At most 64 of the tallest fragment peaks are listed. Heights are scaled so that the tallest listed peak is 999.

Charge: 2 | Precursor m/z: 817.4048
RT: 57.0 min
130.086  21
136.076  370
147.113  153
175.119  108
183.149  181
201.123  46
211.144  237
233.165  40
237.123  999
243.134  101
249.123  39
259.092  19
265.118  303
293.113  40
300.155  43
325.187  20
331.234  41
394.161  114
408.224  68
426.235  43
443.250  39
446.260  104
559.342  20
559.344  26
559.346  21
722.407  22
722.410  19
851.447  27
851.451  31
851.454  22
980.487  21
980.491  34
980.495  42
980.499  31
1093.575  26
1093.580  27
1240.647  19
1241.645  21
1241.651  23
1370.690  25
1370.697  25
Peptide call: TYQ(+0.98)FLQ(+0.98)EYLDAIK
Confidence: almost certain, 99%
Next best: none in contention
PTMs: deamidation on Q3 and deamidation on Q6
Formula: C77H112N14O25
Calculated monoisotopic mass: 1632.7923 Da
Share of listed intensity explained: 70%
Bonds covered: 10 of 12
From protein: Serpin B4 (SERPINB4, P48594)
Residues: 112-124
Observed mass: 1632.795 Da
Residues the ladder does not order: T1-Y2, A11-I12
Assignments:
130.086  21 <y1-NH3>
136.076  370 <immonium Y>
147.113  153 <y1>
175.119  108 <?>
183.149  181 <?>
201.123  46 <?>
211.144  237 <?>
233.165  40 <?>
237.123  999 <a2>
243.134  101 <internal-LQ(+0.98)>
249.123  39 <?>
259.092  19 <internal-Q(+0.98)E>
265.118  303 <b2>
293.113  40 <internal-YQ(+0.98)>
300.155  43 <internal-LDA>
325.187  20 <?>
331.234  41 <y3>
394.161  114 <b3>
408.224  68 <?>
426.235  43 <?>
443.250  39 <?>
446.260  104 <y4>
559.342  20 <?>
559.344  26 <?>
559.346  21 <y5>
722.407  22 <y6>
722.410  19 <?>
851.447  27 <?>
851.451  31 <y7>
851.454  22 <?>
980.487  21 <?>
980.491  34 <?>
980.495  42 <y8>
980.499  31 <?>
1093.575  26 <?>
1093.580  27 <y9>
1240.647  19 <y10>
1241.645  21 <y10 13C>
1241.651  23 <y10 13C>
1370.690  25 <?>
1370.697  25 <?>

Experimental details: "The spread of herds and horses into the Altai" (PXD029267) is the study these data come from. Sample species: Homo sapiens. Experimental condition: material: dental calculus (ancient). The proteins underwent trypsin digestion. Source instrument: Q Exactive HF.